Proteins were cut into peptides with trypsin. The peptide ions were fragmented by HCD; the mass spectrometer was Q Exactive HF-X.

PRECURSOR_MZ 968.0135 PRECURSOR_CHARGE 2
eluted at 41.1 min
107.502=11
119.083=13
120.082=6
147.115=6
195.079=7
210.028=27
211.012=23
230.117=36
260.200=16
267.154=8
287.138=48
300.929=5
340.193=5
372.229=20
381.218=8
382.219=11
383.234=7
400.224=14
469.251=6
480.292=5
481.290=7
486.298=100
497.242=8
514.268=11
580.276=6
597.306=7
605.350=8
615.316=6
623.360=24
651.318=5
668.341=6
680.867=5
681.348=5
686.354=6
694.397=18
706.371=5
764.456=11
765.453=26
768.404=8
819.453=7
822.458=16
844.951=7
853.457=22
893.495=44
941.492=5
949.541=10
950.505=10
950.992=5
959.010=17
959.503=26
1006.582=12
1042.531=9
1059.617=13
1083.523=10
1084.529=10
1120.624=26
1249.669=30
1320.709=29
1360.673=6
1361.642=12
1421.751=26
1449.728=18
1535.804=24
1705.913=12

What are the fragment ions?
y4 at 486.298, b3 at 287.138, y8 at 893.495, b2 at 230.117, y11 at 1249.669, y12 at 1320.709, parent-NH3 2+ at 959.503, y10 at 1120.624, y13 at 1421.751, y14 at 1535.804, y5 at 623.360, y16 2+ at 853.457, a4 at 372.229, y6 at 694.397, b14 at 1449.728, parent-H2O 2+ at 959.010, y7 at 822.458, y2 at 260.200, b4 at 400.224, y9 at 1006.582, y16 at 1705.913, b5 at 514.268, b10 at 1042.531, y14 2+ at 768.404, y5-H2O at 605.350, b5-NH3 at 497.242, b6-H2O at 597.306, y16-NH3 2+ at 844.951, b7-H2O at 668.341, y1 at 147.115, b6 at 615.316, b7 at 686.354, int. PEI at 340.193

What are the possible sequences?
TQGLNTAENIAQAHPEIK
Match confidence: almost certain

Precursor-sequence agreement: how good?
The mass error is +13.8 ppm, as the calculated m/z is 968.0002.

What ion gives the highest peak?
m/z 486.298 is assigned as y4, that is, the last 4 residues (PEIK), charge 1+.

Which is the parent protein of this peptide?
D-ribose ABC transporter substrate-binding protein (KII88_04190, A0AB35FZ68, Leuconostoc gelidum), residues 213 to 230 (shared; other genes: 1).

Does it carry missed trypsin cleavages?
No missed cleavages.